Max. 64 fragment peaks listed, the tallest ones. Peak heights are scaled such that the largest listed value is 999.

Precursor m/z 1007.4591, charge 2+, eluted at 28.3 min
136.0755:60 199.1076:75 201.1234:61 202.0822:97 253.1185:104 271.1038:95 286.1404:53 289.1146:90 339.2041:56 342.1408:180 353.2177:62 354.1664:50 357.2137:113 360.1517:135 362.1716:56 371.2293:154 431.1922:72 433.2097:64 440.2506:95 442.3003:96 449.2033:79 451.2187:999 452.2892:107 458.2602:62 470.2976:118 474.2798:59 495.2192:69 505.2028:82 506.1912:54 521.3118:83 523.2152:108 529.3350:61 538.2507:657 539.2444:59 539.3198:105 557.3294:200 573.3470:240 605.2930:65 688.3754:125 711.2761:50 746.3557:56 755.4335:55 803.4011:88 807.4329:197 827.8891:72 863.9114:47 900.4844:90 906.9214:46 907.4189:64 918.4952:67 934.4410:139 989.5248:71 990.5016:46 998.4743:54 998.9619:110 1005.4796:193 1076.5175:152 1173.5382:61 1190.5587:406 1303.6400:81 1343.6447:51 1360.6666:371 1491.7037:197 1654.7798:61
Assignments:
474.28 y4
573.35 y5
688.38 y6
803.40 y7
934.44 y8
1005.48 y9
1076.52 y10
1190.56 y11
1303.64 y12
1360.67 y13
1491.70 y14
746.36 y14^2+
1654.78 y15
827.89 y15^2+
906.92 y17^2+
202.08 b2
289.11 b3
360.15 b4
523.22 b5
711.28 b7
1173.54 y11-NH3
1343.64 y13-NH3
271.10 b3-H2O
342.14 b4-H2O
505.20 b5-H2O
506.19 b5-NH3
495.22 a5
136.08 immonium Y
907.42 y17^2+ 13C
Peptide candidates:
1. SNSAYMGINAAMDDVRNGK (high, 99%)
Mods: none; Elemental formula: C81H132N26O30S2; Matched intensity: 44%; Cleavages seen: 14 of 18; Taxon: Akkermansia muciniphila; Stretches of unproven order: S1-N2, R16-K19

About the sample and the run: In terms of species, the sample is from Akkermansia muciniphila ATCC BAA-835. Conditions of this sample: strain: MucT (ATCC BAA-835); material: cells; medium: basal medium; treatment: vehicle control; time: 21 h. Proteins were subjected to digestion with trypsin. Spectra were acquired by HCD fragmentation; the instrument was Orbitrap Exploris 480.